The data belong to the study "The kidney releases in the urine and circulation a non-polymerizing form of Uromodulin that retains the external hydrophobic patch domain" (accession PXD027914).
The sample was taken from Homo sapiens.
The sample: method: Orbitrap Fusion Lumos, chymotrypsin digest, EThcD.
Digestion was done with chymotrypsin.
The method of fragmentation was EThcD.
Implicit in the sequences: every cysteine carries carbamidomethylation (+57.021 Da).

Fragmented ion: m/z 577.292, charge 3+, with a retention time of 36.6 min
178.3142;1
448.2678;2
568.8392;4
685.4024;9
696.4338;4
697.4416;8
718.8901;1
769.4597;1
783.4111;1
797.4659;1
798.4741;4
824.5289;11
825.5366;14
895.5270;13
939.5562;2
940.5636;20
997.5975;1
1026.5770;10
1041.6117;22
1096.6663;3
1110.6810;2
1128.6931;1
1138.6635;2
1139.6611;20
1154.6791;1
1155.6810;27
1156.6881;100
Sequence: TVKLVPCTAPSHQEY - 0.60
Measured neutral mass: 1728.854 Da
Peaks accounted for:
c13(2+) 718.8901
c14(2+) 783.4111